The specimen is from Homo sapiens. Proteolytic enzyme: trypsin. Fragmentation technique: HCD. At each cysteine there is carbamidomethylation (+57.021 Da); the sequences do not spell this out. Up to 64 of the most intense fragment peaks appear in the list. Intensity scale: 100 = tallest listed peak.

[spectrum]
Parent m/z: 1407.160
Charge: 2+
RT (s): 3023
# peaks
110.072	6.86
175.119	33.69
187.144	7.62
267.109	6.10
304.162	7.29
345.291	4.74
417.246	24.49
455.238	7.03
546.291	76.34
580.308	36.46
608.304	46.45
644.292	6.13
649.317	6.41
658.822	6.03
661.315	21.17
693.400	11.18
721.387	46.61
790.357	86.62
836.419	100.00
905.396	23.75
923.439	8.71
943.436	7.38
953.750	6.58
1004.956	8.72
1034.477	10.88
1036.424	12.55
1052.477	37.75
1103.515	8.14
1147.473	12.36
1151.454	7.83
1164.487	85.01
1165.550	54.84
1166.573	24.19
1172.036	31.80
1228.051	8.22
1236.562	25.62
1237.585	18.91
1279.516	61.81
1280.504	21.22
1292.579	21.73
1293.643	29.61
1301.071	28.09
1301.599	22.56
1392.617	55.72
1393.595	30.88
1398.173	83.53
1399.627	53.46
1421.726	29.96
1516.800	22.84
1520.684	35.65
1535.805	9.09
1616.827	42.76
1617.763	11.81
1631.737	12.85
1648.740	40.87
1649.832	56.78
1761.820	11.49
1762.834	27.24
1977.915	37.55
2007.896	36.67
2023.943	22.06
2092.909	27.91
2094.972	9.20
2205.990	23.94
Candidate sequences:
* LVEEHLDSEIQKLDQMDEDELER - near certain
Formula: C117H189N31O47S; Theoretical neutral mass: 2812.3073 Da; Explained intensity: 76%; Backbone bonds with an ion: 21 of 22; Source protein: Thioredoxin domain-containing protein 9 (TXNDC9, O14530); Species: Homo sapiens; Measured neutral mass: 2812.305 Da; Order not fixed by the main ion series: L1-V2
Identified fragments: imm. H (110.072), y1 (175.119), int EH (267.109), y2 (304.162), y3 (417.246), y4 (546.291), a5 (580.308), b5 (608.304), y5-NH3 (644.292), y5 (661.315), b6 (721.387), y6 (790.357), b7 (836.419), y7 (905.396), b8 (923.439), b9-H2O (1034.477), y8 (1036.424), b9 (1052.477), y18++ (1103.515), y9-NH3 (1147.473), y9 (1164.487), y19++ (1172.036), y20-NH3++ (1228.051), y20++ (1236.562), y10 (1279.516), y21-NH3++ (1292.579), b11 (1293.643), y21++ (1301.071), y11 (1392.617), prec-H2O++ (1398.173), b12 (1421.726), b13-H2O (1516.800), y12 (1520.684), y13-NH3 (1631.737), y13 (1648.740), b14 (1649.832), y14 (1761.820), y16 (1977.915), b17 (2023.943), y17 (2092.909), y18 (2205.990)